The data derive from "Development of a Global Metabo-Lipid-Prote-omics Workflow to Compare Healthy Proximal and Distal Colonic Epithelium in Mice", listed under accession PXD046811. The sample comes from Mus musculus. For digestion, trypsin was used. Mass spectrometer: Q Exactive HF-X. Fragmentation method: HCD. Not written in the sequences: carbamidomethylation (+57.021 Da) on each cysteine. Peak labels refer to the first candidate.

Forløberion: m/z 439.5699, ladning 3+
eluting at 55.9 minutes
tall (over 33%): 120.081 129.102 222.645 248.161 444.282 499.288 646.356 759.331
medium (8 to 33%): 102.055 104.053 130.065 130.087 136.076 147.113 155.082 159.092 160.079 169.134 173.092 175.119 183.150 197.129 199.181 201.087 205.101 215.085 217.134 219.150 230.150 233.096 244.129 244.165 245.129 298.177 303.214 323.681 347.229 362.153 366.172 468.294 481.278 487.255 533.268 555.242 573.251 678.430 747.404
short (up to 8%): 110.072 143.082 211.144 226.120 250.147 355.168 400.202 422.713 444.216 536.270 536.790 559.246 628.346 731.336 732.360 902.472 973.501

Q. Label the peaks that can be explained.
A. 175.119 y1 +R; 303.214 y2 +K; 533.268 y4 +DD; 646.356 y5 +I; 323.681 y5^2+; 902.472 y8 +AAN; 973.501 y9 +A; 487.255 y9^2+; 536.790 y10^2+ +V; 245.129 b2 +PF; 628.346 y5-H2O; 217.134 a2; 120.081 Imm-F

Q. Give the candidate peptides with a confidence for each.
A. PFVAAANIDDKR 90%
Probably co-isolated: AEDKEWIPVTK [z=3] - 147.113 y1; 201.087 b2; 248.161 y2; 347.229 y3; 444.282 y4; 573.251 b5; 759.331 b6